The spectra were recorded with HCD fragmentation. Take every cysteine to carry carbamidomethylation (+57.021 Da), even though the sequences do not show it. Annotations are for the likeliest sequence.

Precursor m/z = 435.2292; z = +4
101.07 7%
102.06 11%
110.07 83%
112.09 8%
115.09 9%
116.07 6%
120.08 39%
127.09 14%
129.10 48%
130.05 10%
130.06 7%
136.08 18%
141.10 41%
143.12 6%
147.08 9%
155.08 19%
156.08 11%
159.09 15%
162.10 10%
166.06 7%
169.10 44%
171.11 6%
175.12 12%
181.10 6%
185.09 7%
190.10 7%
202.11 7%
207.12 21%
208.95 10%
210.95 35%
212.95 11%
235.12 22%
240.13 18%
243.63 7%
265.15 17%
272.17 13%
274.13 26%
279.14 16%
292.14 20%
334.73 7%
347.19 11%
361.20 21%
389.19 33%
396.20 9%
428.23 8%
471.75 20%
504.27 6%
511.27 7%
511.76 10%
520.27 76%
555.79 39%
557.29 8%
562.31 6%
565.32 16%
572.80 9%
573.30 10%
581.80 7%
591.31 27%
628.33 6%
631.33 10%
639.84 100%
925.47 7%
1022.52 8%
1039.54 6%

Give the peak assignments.
110.07: imm(H), 112.09: imm(R-NH3), 127.09: PG-CO internal, 141.10: a2+, 155.08: PG internal, 159.09: imm(W), 169.10: b2+, 175.12: y1+, 185.09: PS internal, 207.12: PH-CO internal, 235.12: PH internal, 240.13: PAA internal, 272.17: y2+, 279.14: b6++, 292.14: GPH internal, 347.19: y9+++, 389.19: PGPH internal, 428.23: y7++, 471.75: y8++, 511.27: y9-H2O++, 511.76: y9-NH3++, 520.27: y9++, 555.79: y10++, 557.29: b6+, 565.32: y5-NH3+, 591.31: y11++, 628.33: b7+, 631.33: y12-NH3++, 639.84: y12++, 925.47: y8-NH3+, 1022.52: y9-NH3+, 1039.54: y9+

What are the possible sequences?
APGPHPAAPSSWGPRPR
Confidence in the match: 99%

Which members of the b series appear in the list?
b2, b6 and b7.

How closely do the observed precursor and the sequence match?
Compared with the calculated m/z (435.2288), the error amounts to +1.0 ppm.